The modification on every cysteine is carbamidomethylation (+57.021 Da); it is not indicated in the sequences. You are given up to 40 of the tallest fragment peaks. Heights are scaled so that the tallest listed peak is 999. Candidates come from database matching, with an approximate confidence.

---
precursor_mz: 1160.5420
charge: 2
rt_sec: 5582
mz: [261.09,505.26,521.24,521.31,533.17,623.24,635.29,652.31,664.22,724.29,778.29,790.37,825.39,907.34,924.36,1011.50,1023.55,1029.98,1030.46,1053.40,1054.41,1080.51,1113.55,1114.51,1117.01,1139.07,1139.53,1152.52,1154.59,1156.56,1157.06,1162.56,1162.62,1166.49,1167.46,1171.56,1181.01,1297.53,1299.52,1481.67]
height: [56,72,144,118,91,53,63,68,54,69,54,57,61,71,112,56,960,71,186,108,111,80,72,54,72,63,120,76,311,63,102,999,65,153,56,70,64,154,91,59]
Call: FIMENCEELMPEYLNFIK
Match confidence: highly likely
Modified residues: only the fixed ones
Error: +3.0 ppm
Matched intensity: 49%
Cleavages seen: 8 of 17
Precursor neutral mass: 2319.069 Da
Order not fixed by the main ion series: F1-I2, M3-E4, C6-E7, P11-L14, N15-K18
Assigned peaks: 521.24 = b4; 521.31 = y4; 533.17 = internal ENCE; 635.29 = b5; 778.29 = b6-17; 907.34 = b7-17; 924.36 = b7; 1023.55 = y8; 1030.46 = y16^2; 1053.40 = b8; 1054.41 = b8 13C; 1154.59 = y9; 1166.49 = b9; 1297.53 = b10

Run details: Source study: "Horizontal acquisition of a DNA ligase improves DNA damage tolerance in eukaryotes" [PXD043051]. Source species: Adineta vaga. Experimental condition: material: whole animal soluble protein extract. Proteolysis was carried out with trypsin. Instrument for these spectra: timsTOF Pro.